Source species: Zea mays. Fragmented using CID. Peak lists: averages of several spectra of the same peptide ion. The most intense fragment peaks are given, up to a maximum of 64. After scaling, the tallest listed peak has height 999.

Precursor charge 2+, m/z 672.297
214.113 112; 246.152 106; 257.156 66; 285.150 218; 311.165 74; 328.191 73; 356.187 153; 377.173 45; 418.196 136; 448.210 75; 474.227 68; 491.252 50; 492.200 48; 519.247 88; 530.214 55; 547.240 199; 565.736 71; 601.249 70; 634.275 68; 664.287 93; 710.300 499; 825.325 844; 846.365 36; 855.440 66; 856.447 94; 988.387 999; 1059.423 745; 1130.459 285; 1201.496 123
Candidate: AAAAAYDYEGDAR 0.99
PTMs: none
Bond coverage: 9 of 12
Order taken from the database: G10-D11, A12-R13
Explained peaks: 214.113 = b3; 246.152 = y2; 257.156 = a4; 285.150 = b4; 328.191 = a5; 356.187 = b5; 377.173 = AAAY internal; 418.196 = y4; 491.252 = a6; 519.247 = b6; 530.214 = y9++; 547.240 = y5; 565.736 = y10++; 601.249 = y11++; 634.275 = b7; 710.300 = y6; 825.325 = y7; 988.387 = y8; 1059.423 = y9; 1130.459 = y10; 1201.496 = y11